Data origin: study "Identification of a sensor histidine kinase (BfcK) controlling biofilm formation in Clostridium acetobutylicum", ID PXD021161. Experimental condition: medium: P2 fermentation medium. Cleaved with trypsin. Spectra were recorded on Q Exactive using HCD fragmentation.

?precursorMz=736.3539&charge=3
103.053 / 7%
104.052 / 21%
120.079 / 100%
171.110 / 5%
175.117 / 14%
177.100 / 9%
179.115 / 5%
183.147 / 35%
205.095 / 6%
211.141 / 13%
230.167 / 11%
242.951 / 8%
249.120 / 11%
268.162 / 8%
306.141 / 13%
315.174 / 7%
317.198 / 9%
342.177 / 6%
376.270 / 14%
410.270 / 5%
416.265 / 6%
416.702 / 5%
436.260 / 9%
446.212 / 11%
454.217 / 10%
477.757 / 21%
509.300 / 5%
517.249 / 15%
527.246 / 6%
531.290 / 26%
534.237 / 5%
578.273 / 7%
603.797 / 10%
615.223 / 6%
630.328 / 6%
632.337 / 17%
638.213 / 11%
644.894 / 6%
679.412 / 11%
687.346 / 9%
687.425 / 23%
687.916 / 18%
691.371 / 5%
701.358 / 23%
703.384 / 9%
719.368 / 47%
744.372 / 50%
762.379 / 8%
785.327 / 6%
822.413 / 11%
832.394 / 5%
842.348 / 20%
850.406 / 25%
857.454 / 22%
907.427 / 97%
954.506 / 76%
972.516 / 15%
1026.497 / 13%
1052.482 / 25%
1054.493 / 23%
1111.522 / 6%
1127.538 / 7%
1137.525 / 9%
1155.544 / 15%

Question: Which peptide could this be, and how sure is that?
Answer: (+229.16)-SVDTSMGFTPLGGLAMGT(+79.97)R (99%)

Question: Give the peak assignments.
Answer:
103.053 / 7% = none
104.052 / 21% = imm(M)
120.079 / 100% = imm(F)
171.110 / 5% = LG internal
175.117 / 14% = y1
177.100 / 9% = GF-CO internal
179.115 / 5% = none
183.147 / 35% = PL-CO internal
205.095 / 6% = GF internal
211.141 / 13% = PL internal
230.167 / 11% = cleaved tag
242.951 / 8% = none
249.120 / 11% = FT internal
268.162 / 8% = PLG internal
306.141 / 13% = GFT internal
315.174 / 7% = y3-H3PO4
317.198 / 9% = b1
342.177 / 6% = none
376.270 / 14% = none
410.270 / 5% = none
416.265 / 6% = b2
416.702 / 5% = none
436.260 / 9% = none
446.212 / 11% = y4-H3PO4
454.217 / 10% = none
477.757 / 21% = y10-H3PO4++
509.300 / 5% = PLGGLA internal
517.249 / 15% = y5-H3PO4
527.246 / 6% = none
531.290 / 26% = b3
534.237 / 5% = none
578.273 / 7% = none
603.797 / 10% = none
615.223 / 6% = y5
630.328 / 6% = y6-H3PO4
632.337 / 17% = b4
638.213 / 11% = none
644.894 / 6% = none
679.412 / 11% = none
687.346 / 9% = y7-H3PO4
687.425 / 23% = none
687.916 / 18% = none
691.371 / 5% = a5
701.358 / 23% = b5-H2O
703.384 / 9% = none
719.368 / 47% = b5
744.372 / 50% = y8-H3PO4
762.379 / 8% = none
785.327 / 6% = y7
822.413 / 11% = a6
832.394 / 5% = b6-H2O
842.348 / 20% = y8
850.406 / 25% = b6
857.454 / 22% = y9-H3PO4
907.427 / 97% = b7
954.506 / 76% = y10-H3PO4
972.516 / 15% = none
1026.497 / 13% = a8
1052.482 / 25% = y10
1054.493 / 23% = b8
1111.522 / 6% = none
1127.538 / 7% = a9
1137.525 / 9% = b9-H2O
1155.544 / 15% = b9